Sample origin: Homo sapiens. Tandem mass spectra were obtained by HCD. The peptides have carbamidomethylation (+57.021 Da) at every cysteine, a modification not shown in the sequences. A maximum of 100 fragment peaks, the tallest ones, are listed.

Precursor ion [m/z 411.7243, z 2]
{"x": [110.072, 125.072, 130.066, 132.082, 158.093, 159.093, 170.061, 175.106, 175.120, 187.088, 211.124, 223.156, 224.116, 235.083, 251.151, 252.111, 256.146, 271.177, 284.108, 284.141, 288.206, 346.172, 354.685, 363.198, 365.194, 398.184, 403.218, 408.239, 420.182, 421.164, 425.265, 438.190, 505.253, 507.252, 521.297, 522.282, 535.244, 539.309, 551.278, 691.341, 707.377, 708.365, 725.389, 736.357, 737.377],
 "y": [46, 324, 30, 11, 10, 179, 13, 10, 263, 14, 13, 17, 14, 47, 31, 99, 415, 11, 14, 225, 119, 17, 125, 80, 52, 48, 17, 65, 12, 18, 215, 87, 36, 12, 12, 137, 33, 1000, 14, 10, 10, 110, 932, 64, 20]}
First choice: PWNHIR (99%)
Elemental formula: C38H55N13O8
Calculated mass: 821.4297 Da
Precursor mass error: +5.3 ppm
Protein's organism: Homo sapiens
Neutral mass: 821.434 Da
Peak identities:
y4 539.309
y5 725.389
a2 256.146
y1 175.120
b2 284.141
y3 425.265
imm(W) 159.093
y4-17 522.282
y5-17^2 354.685
y2 288.206
y5-17 708.365
int(NH) 252.111
int(WNH) 438.190
y5^2 363.198
y3-17 408.239
int(NHI) 365.194
b3 398.184
imm(H) 110.072
b4 535.244
int(HI) 251.151
int(HI-28) 223.156
int(WNHI) 551.278
int(NH-28) 224.116
a4 507.252
y4-18 521.297
y2-17 271.177
y1-17 158.093